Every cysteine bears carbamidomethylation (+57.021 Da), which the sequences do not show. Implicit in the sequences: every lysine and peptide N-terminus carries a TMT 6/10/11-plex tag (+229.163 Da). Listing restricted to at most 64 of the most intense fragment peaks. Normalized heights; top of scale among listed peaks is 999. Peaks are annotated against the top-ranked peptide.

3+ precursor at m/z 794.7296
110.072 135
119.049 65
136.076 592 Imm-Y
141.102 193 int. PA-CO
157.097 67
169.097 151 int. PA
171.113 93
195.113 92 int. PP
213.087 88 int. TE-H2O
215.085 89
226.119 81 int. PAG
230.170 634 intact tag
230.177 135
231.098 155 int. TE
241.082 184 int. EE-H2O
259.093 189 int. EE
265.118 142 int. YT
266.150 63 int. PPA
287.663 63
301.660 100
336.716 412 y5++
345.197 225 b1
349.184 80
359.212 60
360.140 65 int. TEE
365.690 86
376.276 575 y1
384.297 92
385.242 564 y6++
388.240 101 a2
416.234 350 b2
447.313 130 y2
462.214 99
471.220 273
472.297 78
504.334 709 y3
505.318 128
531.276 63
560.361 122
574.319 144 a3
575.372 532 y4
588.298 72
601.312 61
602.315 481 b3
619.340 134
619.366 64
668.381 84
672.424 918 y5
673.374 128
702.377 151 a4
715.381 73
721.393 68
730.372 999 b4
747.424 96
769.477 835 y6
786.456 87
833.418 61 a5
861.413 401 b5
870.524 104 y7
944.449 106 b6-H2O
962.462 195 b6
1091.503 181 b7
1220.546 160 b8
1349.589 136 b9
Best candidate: DAWQMTEEEYTPPAGAK
Certainty: 99%
Modifications: only the fixed ones
Elemental formula: C100[13C]8H162N22[15N]2O34S
Calculated mass: 2381.1615 Da
Precursor mass error: +2.3 ppm
Cleavages seen: 16 of 16
Protein match: Proteasome adapter and scaffold protein ECM29 (ECPAS, Q5VYK3)
Neutral mass: 2381.167 Da
Stretches of unproven order: none

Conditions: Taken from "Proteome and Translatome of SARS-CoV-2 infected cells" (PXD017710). Derived from Homo sapiens. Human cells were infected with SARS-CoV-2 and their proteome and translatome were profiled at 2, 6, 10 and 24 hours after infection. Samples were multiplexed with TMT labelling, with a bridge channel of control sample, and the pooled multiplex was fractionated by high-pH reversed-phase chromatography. Sample conditions: run type: fraction series; material: cells; fraction: 3. Proteins were digested with trypsin. The instrument in this experiment was Q Exactive HF; ions were fragmented by HCD.